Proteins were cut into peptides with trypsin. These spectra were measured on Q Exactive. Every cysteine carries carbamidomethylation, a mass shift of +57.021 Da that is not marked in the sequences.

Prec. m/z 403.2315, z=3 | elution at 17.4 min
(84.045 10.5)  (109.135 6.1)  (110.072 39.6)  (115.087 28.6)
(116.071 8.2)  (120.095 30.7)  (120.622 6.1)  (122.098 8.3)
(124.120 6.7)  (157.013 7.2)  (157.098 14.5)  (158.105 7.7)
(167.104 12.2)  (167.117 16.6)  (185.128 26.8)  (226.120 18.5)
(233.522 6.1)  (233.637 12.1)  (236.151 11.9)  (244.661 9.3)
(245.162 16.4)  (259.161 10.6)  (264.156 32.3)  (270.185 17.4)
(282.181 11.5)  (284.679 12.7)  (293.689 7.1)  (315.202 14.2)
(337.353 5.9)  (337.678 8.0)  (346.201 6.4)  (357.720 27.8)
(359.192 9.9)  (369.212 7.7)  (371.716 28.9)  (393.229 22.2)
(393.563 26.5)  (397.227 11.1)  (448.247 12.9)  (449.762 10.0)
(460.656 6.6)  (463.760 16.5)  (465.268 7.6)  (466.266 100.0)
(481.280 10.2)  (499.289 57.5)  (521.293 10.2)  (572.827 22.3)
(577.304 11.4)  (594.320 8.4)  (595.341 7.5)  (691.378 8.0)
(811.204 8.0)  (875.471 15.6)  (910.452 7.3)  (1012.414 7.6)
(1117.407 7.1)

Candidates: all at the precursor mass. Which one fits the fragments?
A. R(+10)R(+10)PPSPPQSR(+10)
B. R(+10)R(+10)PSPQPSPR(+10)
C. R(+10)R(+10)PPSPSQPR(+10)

B, R(+10)R(+10)PSPQPSPR(+10).

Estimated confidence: very strong
Fragment ions:
mz,ion
84.045,immonium Q-17
167.117,b2^2+
185.128,y1
233.637,y4^2+
259.161,b4^2+
282.181,y2
337.678,y6-17^2+
369.212,y3
371.716,b6^2+
397.227,prec-18^3+
463.760,b8^2+
466.266,y4
521.293,y9^2+
577.304,y5-17
594.320,y5
691.378,y6
875.471,y8